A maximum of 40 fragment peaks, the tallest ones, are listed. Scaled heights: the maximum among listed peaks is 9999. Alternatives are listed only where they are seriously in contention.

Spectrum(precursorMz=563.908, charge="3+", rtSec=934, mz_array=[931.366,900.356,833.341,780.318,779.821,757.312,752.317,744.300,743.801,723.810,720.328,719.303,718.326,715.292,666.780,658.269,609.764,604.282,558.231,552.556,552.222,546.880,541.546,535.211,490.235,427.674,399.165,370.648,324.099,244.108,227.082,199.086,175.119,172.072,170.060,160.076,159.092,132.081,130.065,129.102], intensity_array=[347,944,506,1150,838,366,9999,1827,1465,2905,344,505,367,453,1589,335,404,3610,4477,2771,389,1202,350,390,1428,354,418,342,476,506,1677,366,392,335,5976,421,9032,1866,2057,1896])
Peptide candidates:
1. WGNNNRDNN(deam)NSNNR (0.85)
2. WGNNNRDNNN(deam)SNNR (0.05)
Modified residues: deamidation on N9 | Chemical formula: C64H96N28O27 | Theoretical neutral mass: 1688.7000 Da | Explained intensity: 62% | Bonds covered: 9 of 13 | Protein: Heterogeneous nuclear ribonucleoprotein U-like protein 1 (HNRNPUL1, Q9BUJ2)
Fragment assignments (top candidate):
175.119 y1
490.235 y4
604.282 y5
719.303 y6
833.341 y7
609.764 y10++
666.780 y11++
723.810 y12++
752.317 y13++
244.108 b2
931.366 y8-NH3
658.269 y11-NH3++
715.292 y12-NH3++
743.801 y13-NH3++
535.211 b9-NH3++
558.231 parent-NH3+++
172.072 int. GN
159.092 immonium W
744.300 y13-NH3++ M+1

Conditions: Organism of origin: Homo sapiens. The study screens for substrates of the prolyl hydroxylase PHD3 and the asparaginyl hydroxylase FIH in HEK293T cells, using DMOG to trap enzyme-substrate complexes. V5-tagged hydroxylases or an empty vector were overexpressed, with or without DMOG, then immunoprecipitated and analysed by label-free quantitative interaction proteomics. Experimental condition: strain: HEK293T; medium: DMEM with 10% fetal calf serum and 2 mM glutamine; method: Q Exactive, HCD, label-free. The digesting enzyme was trypsin. Fragmented using HCD.